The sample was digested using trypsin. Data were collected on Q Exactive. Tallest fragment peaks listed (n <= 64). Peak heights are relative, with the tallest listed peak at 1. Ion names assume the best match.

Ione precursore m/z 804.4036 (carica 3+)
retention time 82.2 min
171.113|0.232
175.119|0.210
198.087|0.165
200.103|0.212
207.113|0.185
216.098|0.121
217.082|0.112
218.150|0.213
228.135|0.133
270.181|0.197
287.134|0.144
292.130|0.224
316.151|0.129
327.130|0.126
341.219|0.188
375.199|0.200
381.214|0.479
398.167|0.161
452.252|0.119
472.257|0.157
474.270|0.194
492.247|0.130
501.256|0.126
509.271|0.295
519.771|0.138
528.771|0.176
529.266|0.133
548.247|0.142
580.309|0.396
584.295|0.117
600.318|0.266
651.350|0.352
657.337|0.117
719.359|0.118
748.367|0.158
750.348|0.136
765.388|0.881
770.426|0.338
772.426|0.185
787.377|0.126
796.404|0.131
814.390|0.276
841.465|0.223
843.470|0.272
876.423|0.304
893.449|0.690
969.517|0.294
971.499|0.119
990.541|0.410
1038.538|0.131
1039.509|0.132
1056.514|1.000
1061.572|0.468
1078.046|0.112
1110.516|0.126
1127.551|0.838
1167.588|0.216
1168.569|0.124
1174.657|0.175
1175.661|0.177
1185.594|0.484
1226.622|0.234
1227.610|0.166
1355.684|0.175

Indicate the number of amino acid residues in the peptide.
It has 23 residues.

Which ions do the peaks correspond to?
171.11 = b2 | 198.09 = int(QS-H2O) | 200.10 = int(AQ) | 216.10 = int(QS) | 217.08 = int(SE) | 218.15 = y2 | 228.14 = int(GVA) | 270.18 = b3 | 287.13 = int(AQS) | 292.13 = int(YQ) | 316.15 = int(SEV) | 341.22 = b4 | 381.21 = y3 | 472.26 = b5 | 492.25 = y4-NH3 | 509.27 = y4 | 580.31 = y5 | 600.32 = b6 | 651.35 = y6 | 657.34 = b7 | 748.37 = y7-NH3 | 765.39 = y7 | 770.43 = b8 | 841.47 = b9 | 876.42 = y8-NH3 | 893.45 = y8 | 969.52 = b10 | 1038.54 = b11-H2O | 1056.51 = y9 | 1110.52 = y10-NH3 | 1127.55 = y10 | 1167.59 = b12-H2O | 1168.57 = b12-NH3 | 1185.59 = b12 | 1226.62 = y11 | 1355.68 = b14

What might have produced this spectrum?
LGVAMQGLAQSEVAYQNAAQYAK
Probability correct: 0.99